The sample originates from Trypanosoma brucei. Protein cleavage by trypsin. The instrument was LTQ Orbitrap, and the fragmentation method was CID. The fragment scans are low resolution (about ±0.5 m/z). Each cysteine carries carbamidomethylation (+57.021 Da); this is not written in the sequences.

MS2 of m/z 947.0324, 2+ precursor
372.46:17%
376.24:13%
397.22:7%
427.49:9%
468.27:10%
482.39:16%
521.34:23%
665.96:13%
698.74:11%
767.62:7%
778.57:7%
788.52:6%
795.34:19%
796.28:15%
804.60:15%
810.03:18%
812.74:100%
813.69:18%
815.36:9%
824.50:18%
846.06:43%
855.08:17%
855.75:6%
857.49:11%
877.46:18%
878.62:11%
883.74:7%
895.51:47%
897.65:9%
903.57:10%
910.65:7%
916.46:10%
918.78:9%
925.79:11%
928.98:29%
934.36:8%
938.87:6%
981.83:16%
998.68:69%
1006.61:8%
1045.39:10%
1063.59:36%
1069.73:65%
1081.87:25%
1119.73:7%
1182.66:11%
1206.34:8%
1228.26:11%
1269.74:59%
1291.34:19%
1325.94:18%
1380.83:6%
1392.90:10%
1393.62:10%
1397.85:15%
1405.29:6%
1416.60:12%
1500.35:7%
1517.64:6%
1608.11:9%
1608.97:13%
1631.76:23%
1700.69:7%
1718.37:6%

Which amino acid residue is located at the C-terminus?
Arginine, symbol R.

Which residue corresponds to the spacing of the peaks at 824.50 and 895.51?
For a gap of 71.01, the match is alanine (A), with residue mass 71.04.

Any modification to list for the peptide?
No, none to report.

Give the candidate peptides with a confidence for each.
1. SPTPIQSIAWPILLNSR, probability 0.99

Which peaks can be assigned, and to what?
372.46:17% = ?
376.24:13% = y3
397.22:7% = ?
427.49:9% = ?
468.27:10% = a5
482.39:16% = ?
521.34:23% = ?
665.96:13% = ?
698.74:11% = ?
767.62:7% = ?
778.57:7% = ?
788.52:6% = ?
795.34:19% = ?
796.28:15% = ?
804.60:15% = y14++
810.03:18% = ?
812.74:100% = y7
813.69:18% = y7 13C
815.36:9% = ?
824.50:18% = b8
846.06:43% = y15-H2O++
855.08:17% = y15++
855.75:6% = ?
857.49:11% = ?
877.46:18% = b9-H2O
878.62:11% = b9-H2O 13C
883.74:7% = ?
895.51:47% = b9
897.65:9% = ?
903.57:10% = y16++
910.65:7% = ?
916.46:10% = ?
918.78:9% = ?
925.79:11% = ?
928.98:29% = ?
934.36:8% = ?
938.87:6% = ?
981.83:16% = ?
998.68:69% = y8
1006.61:8% = ?
1045.39:10% = ?
1063.59:36% = b10-H2O
1069.73:65% = y9
1081.87:25% = ?
1119.73:7% = ?
1182.66:11% = y10
1206.34:8% = ?
1228.26:11% = ?
1269.74:59% = y11
1291.34:19% = ?
1325.94:18% = ?
1380.83:6% = y12-NH3
1392.90:10% = ?
1393.62:10% = ?
1397.85:15% = y12
1405.29:6% = ?
1416.60:12% = ?
1500.35:7% = ?
1517.64:6% = ?
1608.11:9% = y14
1608.97:13% = ?
1631.76:23% = b15
1700.69:7% = ?
1718.37:6% = ?

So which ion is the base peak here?
m/z 812.74, ion y7, the last 7 residues (PILLNSR), charge 1+.

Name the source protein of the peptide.
Probable eukaryotic initiation factor 4A (Tb08.29O9.160, Q580H2), residues 96 to 112.